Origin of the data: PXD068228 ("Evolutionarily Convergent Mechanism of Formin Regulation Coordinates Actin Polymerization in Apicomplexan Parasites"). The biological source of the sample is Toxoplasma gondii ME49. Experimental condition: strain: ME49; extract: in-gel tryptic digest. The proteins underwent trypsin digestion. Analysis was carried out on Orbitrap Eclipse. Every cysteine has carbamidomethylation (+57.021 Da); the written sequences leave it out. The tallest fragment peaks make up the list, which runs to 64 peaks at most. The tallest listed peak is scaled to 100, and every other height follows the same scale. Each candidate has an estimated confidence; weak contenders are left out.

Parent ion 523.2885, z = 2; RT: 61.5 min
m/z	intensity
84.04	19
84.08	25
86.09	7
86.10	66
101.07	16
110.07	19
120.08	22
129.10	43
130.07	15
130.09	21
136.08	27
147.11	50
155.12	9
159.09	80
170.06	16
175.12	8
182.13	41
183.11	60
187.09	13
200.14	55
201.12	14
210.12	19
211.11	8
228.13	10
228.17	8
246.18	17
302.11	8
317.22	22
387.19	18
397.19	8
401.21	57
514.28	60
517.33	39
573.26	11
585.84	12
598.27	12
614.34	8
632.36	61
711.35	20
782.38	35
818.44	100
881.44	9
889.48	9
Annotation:
147.11 y1
246.18 y2
317.22 y3
517.33 y5
632.36 y6
818.44 y7
228.13 b2
129.10 y1-H2O
130.09 y1-NH3
228.17 y2-H2O
401.21 y7-NH3(2+)
210.12 b2-H2O
211.11 b2-NH3
397.19 b3-NH3
598.27 b5-H2O
711.35 b6-H2O
782.38 b7-H2O
101.07 a1
200.14 a2
514.28 prec-H2O(2+)
183.11 int SL-H2O
201.12 int SL
302.11 int WD
387.19 int DSLA
84.04 Q-NH3 immonium
84.08 K-NH3 immonium
86.10 L/I immonium
159.09 W immonium
Match: QVWDSLAVK
Posterior probability: 0.99
Modified residues: none
Chemical formula: C48H76N12O14
Bond coverage: 6 of 8
From protein: T-complex protein 1 subunit gamma (TGME49_205440, S8GDS3)
Protein positions: 499-507
Precursor neutral mass: 1044.562 Da
Stretches of unproven order: Q1-V2, S5-L6